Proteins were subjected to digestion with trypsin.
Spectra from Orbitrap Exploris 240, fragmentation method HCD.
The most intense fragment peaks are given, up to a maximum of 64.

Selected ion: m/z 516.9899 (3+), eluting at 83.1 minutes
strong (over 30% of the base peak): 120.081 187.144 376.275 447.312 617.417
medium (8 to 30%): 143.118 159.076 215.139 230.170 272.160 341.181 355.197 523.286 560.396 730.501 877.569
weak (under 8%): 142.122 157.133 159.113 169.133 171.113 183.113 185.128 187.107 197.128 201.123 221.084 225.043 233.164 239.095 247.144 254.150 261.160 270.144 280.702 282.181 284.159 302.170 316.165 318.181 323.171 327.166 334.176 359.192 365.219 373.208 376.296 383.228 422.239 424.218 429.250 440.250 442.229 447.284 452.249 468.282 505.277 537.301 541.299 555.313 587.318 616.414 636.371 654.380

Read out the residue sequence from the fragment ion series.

The precursor, m/z 516.9899 with charge state 3+, has neutral mass 1547.948 Da.

The y-ion series, read from the C-terminus, with a start of 19.018 (water plus a proton):
y1 376.275: +357.257 = K(+229.16)
y2 447.312: +71.037 = A
y3 560.396: +113.084 = L/I
y4 617.417: +57.021 = G
y5 730.501: +113.084 = L/I
y6 877.569: +147.068 = F
The gap from the last y ion to the whole peptide (MH+) is 671.39, which corresponds to a gap, not read here

The b series goes from the N-terminus, and its starting value is a proton (1.007):
b2 215.139: +214.132 = a gap consistent with L/I + T
b3 302.170: +87.031 = S
b4 373.208: +71.038 = A

b 373.208 plus y 877.569 differs from the neutral mass plus two protons by 299.19 = a gap, not read here

Result: [214.132 Da]SA[299.19 Da]FLGLAK[TMT6plex], incomplete where a mass is shown. Leu and Ile weigh the same, so both are written L.

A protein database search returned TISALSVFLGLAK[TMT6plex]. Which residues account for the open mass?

214.132 = TI (calculated 214.132)
299.19 = LSV (calculated 299.185)
Peptide mass: 1547.949 Da (calculated).

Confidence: 0.99
Identified fragments: immonium F = 120.08; int(LG-CO) = 143.12; int(AL-CO) = 157.13; int(SA) = 159.08; int(SV-CO) = 159.11; int(LG) = 171.11; int(IS-H2O) = 183.11; int(AL) = 185.13; int(SV) = 187.11; a2 = 187.14; b2-H2O = 197.13; int(IS) = 201.12; b2 = 215.14; whole tag = 230.17; int(FL-CO) = 233.16; int(VF) = 247.14; int(ISA-H2O) = 254.15; int(FL) = 261.16; int(ISA) = 272.16; y3 2+ = 280.70; b3-H2O = 284.16; b3 = 302.17; int(SVF-H2O) = 316.17; int(FLG) = 318.18; int(SVF) = 334.18; b4-H2O = 355.20; int(SALS) = 359.19; b4 = 373.21; y1 = 376.28; y2 = 447.31; b5-H2O = 468.28; b6-H2O = 555.31; y3 = 560.40; y4 = 617.42; b7-H2O = 654.38; y5 = 730.50; y6 = 877.57